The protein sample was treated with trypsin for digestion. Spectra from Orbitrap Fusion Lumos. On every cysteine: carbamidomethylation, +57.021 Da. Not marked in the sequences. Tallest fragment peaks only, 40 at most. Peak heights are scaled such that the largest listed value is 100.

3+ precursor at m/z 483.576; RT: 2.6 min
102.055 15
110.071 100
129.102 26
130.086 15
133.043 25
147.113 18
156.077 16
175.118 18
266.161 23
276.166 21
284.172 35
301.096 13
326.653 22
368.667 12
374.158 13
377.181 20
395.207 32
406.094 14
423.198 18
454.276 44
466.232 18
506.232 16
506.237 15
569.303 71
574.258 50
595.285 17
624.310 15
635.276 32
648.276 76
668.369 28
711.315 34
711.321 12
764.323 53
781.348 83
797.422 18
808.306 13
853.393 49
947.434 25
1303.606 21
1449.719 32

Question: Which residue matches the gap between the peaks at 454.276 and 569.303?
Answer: The peaks are 115.027 apart, matching aspartate (D) with residue mass 115.027.

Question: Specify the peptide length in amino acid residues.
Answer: The peptide has 12 residues.

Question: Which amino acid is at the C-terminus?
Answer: Lysine [K].

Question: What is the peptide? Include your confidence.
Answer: KEHQEEVDGLHK (prob. 0.99)

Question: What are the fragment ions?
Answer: 147.113 y1; 284.172 y2; 454.276 y4; 569.303 y5; 668.369 y6; 797.422 y7; 395.207 b3; 326.653 b5^2; 781.348 b6; 129.102 y1-H2O; 130.086 y1-NH3; 266.161 y2-H2O; 506.237 b4-NH3; 635.276 b5-NH3; 764.323 b6-NH3; 423.198 int(DGLH); 102.055 immonium E; 110.071 immonium H

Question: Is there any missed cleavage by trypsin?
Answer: 1: after K1.

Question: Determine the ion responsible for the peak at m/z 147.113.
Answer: m/z 147.113, ion y1, the last residue (K), charge 1+.

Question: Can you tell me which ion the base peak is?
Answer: The ion observed at m/z 110.071 is immonium H. It represents the immonium ion of histidine.